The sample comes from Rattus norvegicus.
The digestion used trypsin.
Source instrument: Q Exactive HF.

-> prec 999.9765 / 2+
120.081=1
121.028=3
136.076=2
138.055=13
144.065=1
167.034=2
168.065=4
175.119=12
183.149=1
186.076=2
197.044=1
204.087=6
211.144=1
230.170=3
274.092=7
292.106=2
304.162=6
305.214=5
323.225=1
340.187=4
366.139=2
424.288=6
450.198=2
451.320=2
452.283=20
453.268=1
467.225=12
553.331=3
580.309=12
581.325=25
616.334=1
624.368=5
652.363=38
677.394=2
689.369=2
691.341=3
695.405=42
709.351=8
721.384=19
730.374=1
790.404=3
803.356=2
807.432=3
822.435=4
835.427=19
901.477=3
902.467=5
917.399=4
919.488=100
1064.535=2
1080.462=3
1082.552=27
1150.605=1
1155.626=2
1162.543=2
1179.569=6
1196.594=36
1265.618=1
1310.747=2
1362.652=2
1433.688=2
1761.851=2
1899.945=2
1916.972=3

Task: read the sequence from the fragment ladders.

The neutral mass is 1997.938 Da for the 2+ precursor at m/z 999.9765.

Take water plus a proton (19.018) as the start and read the y series from the C-terminus:
y1 175.119: +156.101 = R
y2 304.162: +129.043 = E
y3 467.225: +163.063 = Y
y4 580.309: +113.084 = L/I
y5 709.351: +129.042 = E
y6 822.435: +113.084 = L/I
y7 919.488: +97.053 = P
y8 1082.552: +163.064 = Y
y9 1196.594: +114.042 = N
Spacing between the final y ion and MH+: 802.35 = a gap (residues unknown)

b-ion series, N-terminus onward, starting at 1.007 (a proton):
b1 452.283: +451.276 = F with the terminal +304.21
b2 581.325: +129.042 = E
b3 652.363: +71.038 = A
b4 803.356: +150.993 = C(+47.98)
b5 917.399: +114.043 = N
b6 1080.462: +163.063 = Y

The peptide in the match is (tmtpro)-FEAC(triox)NYPLELYER, at 1997.937 Da by calculation. The masses do not tell L from I, so that choice is not read from the ladders.

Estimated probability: 0.90
Peaks accounted for: {"immonium F": 120.081, "immonium Y": 136.076, "y_1": 175.119, "int. PL-CO": 183.149, "int. PL": 211.144, "y_2": 304.162, "tag ion": 305.214, "int. PLE": 340.187, "a_1": 424.288, "y_3-NH3": 450.198, "b_1": 452.283, "int. PLEL": 453.268, "y_3": 467.225, "a_2": 553.331, "y_4": 580.309, "b_2": 581.325, "int. PLELY": 616.334, "a_3": 624.368, "b_3": 652.363, "y_5-H2O": 691.341, "y_5": 709.351, "b_4": 803.356, "y_6": 822.435, "y_7-H2O": 901.477, "y_7-NH3": 902.467, "b_5": 917.399, "y_7": 919.488, "y_8-H2O": 1064.535, "b_6": 1080.462, "y_8": 1082.552, "y_9-NH3": 1179.569, "y_9": 1196.594}